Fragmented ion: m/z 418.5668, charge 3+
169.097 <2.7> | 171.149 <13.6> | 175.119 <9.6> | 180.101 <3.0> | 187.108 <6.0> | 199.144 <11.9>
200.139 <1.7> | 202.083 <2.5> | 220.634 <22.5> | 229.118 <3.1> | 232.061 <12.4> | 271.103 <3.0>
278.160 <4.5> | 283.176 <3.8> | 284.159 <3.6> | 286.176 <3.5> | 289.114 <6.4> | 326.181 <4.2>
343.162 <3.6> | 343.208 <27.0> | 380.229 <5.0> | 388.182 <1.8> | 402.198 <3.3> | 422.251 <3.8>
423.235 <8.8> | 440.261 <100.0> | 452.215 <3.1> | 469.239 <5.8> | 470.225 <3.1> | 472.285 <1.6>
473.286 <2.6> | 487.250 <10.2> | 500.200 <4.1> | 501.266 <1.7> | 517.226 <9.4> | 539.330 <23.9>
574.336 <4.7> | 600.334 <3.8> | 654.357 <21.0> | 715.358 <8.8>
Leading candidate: VVSSNIDVPPAR, 0.99
Intensity explained: 84% | Bond coverage: 8 of 11 | Neutral mass: 1252.679 Da
Marked peaks: 175.119 y1 +R; 343.208 y3 +PA; 440.261 y4 +P; 220.634 y4++; 539.330 y5 +V; 654.357 y6 +D; 199.144 b2 +VV; 286.176 b3 +S; 487.250 b5 +SN; 600.334 b6 +I; 715.358 b7 +D; 326.181 y3-NH3; 422.251 y4-H2O; 423.235 y4-NH3; 469.239 b5-H2O; 470.225 b5-NH3; 171.149 a2; 169.097 int(PA); 187.108 int(VS); 202.083 int(SN); 229.118 int(ID); 271.103 int(SSN-H2O); 289.114 int(SSN); 343.162 int(NID); 388.182 int(VSSN); 402.198 int(SSNI)

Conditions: Sample from Homo sapiens. Protease used: trypsin. Fragment ions were generated by HCD.